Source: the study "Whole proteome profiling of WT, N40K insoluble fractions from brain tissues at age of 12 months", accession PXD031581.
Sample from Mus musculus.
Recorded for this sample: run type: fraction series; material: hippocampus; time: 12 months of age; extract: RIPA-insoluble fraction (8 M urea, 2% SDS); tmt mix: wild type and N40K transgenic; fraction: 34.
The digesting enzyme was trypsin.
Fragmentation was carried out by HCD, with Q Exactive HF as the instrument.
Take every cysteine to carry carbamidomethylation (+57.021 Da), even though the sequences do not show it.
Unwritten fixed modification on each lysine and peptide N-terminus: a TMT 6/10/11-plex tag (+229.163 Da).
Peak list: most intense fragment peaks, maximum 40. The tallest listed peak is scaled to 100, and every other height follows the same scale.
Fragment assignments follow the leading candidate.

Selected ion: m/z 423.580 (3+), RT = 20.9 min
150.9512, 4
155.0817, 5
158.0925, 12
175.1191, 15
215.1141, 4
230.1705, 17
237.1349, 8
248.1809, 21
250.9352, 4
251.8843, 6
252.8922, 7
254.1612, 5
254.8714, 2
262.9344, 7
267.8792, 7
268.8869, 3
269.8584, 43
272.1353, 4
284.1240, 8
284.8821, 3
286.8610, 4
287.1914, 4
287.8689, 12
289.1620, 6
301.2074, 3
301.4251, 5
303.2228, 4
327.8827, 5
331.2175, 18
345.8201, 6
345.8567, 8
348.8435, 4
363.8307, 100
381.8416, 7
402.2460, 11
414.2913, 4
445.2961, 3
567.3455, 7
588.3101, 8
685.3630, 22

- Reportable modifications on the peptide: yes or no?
  Negative.

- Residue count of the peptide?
  10 residues in total.

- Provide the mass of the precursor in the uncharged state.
  1267.718 Da, the result of (m/z minus 1.00728) times 3.

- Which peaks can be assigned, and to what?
  685.3630 [y7] | 331.2175 [b1] | 230.1705 [tag ion] | 175.1191 [y1] | 158.0925 [y1-NH3] | 402.2460 [y4] | 588.3101 [y6] | 284.1240 [internal PGE] | 567.3455 [b3-NH3] | 289.1620 [y3] | 303.2228 [a1] | 272.1353 [y3-NH3] | 215.1141 [y2-NH3]

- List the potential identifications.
  TPRPGELGGR
Probability: 99%
Other candidates: none

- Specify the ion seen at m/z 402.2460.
  The m/z 402.2460 peak is y4, meaning the last 4 residues (LGGR), charge 1+.

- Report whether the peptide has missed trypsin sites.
  Zero missed sites.